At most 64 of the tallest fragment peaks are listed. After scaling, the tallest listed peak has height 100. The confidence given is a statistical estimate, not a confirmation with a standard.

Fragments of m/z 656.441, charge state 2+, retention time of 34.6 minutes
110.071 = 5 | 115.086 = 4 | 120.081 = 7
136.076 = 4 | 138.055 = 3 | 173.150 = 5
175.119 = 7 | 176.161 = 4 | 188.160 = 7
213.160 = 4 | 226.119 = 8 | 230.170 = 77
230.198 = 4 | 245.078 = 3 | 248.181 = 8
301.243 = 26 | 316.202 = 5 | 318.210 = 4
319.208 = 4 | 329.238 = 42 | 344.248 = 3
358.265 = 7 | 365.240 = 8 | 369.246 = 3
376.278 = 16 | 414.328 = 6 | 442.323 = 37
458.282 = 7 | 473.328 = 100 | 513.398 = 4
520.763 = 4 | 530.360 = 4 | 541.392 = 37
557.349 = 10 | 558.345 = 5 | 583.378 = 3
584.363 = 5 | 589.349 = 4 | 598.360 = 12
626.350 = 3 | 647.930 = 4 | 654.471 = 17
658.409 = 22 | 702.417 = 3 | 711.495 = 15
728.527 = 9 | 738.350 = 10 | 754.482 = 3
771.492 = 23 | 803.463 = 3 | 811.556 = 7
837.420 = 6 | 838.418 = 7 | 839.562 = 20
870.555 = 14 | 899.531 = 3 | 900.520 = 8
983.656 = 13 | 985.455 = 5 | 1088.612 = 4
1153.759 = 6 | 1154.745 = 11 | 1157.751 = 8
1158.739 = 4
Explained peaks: 473.328 is y2 | 658.409 is y5 | 771.492 is y6 | 983.656 is y8 | 329.238 is b1 | 541.392 is b3 | 654.471 is b4 | 711.495 is b5 | 839.562 is b7 | 583.378 is y4-H2O | 584.363 is y4-NH3 | 301.243 is a1 | 513.398 is a3 | 811.556 is a7 | 647.930 is prec-NH3^2+ | 213.160 is int VI | 230.170 is cleaved tag
Possible identities:
#1 [TMT6plex]-VVIIGAGK[TMT6plex]P (prob. 55%)
#2 [TMT6plex]-VIVIGAGK[TMT6plex]P (prob. 40%)

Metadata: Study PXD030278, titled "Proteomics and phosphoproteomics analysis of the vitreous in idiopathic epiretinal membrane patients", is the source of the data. Organism(s): Homo sapiens. Vitreous lysed with protease and phosphatase inhibitors, acetone-precipitated, trypsin-digested, TMT-labelled, high-pH RP fractionated into 9 fractions, IMAC phosphopeptide enrichment; nanoLC-MS/MS on Orbitrap Exploris 480 with FAIMS, DDA HCD. Sample details: material: vitreous humor. Proteolysis was carried out with trypsin. Instrument: Orbitrap Exploris 480 (fragmentation by HCD).